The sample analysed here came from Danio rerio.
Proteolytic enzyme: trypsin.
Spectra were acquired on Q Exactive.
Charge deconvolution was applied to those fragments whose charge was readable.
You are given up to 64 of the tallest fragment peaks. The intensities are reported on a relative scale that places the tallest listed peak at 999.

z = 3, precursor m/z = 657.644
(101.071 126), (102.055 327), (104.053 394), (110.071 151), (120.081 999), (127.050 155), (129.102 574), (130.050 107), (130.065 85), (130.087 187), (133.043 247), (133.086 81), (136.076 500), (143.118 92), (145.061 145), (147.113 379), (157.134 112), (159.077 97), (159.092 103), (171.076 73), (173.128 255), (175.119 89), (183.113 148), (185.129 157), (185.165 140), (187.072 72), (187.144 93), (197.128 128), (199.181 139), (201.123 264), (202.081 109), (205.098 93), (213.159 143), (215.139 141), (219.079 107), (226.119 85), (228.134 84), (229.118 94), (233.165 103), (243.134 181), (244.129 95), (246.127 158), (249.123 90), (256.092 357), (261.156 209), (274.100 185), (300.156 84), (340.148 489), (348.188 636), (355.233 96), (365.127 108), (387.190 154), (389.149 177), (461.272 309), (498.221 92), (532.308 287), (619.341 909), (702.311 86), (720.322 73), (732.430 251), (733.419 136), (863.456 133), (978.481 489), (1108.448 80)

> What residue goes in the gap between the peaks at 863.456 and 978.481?
That is a gap of 115.025, so it matches aspartate (D) (residue mass 115.027).

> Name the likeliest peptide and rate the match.
GSELEGFC[+57.0215]IDMLSAISNK
Match confidence: 99%

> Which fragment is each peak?
ion	m/z
y1	147.113
y2	261.156
y3	348.188
y4	461.272
y5	532.308
y6	619.341
y7	732.430
y8	863.456
y9	978.481
b2	145.061
b3	274.100
b4	387.190
b7	720.322
b10	1108.448
y1-H2O	129.102
y1-NH3	130.087
y2-NH3	244.129
b2-H2O	127.050
b3-H2O	256.092
b5-H2O	498.221
b7-H2O	702.311
internal AI-CO	157.134
internal SA	159.077
internal LS-CO	173.128
internal LS-H2O	183.113
internal AI	185.129
internal EG	187.072
internal LS	201.123
internal SN	202.081
internal GF	205.098
internal EL-CO	215.139
internal ID	229.118
internal EL	243.134
internal LEG	300.156
internal GFC[+57.0215]	365.127
internal C[+57.0215]ID	389.149
imm(E)	102.055
imm(M)	104.053
imm(F)	120.081
imm(C(cam))	133.043

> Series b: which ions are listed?
b2, b3, b4, b7 and b10.